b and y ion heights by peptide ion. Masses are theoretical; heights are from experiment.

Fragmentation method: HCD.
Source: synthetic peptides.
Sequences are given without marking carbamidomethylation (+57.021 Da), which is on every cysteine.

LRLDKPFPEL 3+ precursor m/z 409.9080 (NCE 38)
870.520(6) b7,
723.451(6) b6,
626.398(39) b5,
498.303(100) b4,
484.290(3) b8^2,
435.763(12) b7^2,
383.277(2) b3,
362.229(21) b6^2,
358.197(1) y3,
270.192(12) b2,
132.102(41) y1

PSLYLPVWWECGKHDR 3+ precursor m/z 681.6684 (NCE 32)
1469.674(16) y11,
1372.621(4) y10,
1273.553(21) y9,
1087.474(25) y8,
973.473(4) y15^2,
901.394(34) y7,
873.414(5) y13^2,
791.883(27) y12^2,
772.352(22) y6,
735.341(100) y11^2,
637.280(27) y9^2,
612.321(5) y5,
574.324(12) b5,
544.241(4) y8^2,
461.239(12) b4,
427.205(15) y3,
298.176(24) b3,
290.146(6) y2,
185.092(25) b2,
175.119(23) y1

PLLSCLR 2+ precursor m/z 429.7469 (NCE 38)
761.434(60) y6,
648.350(100) y5,
535.266(44) y4,
448.234(7) y3,
324.228(1) b3,
288.203(5) y2,
211.144(30) b2,
175.119(27) y1

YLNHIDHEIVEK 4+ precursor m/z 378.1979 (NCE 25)
982.520(2) y8,
869.436(6) y7,
756.367(5) b6,
754.409(2) y6,
617.814(15) b10^2,
617.350(7) y5,
617.315(15) y10^2,
568.280(7) b9^2,
560.293(28) y9^2,
528.257(3) b4,
511.738(20) b8^2,
491.764(13) y8^2,
488.308(16) y4,
449.574(100) y11^3,
447.217(11) b7^2,
435.222(11) y7^2,
412.212(29) b10^3,
411.879(45) y10^3,
379.189(2) b9^3,
378.687(3) b6^2,
377.708(10) y6^2,
375.224(18) y3,
373.865(12) y9^3,
341.495(2) b8^3,
298.480(2) b7^3,
277.155(5) b2,
276.155(16) y2,
147.113(30) y1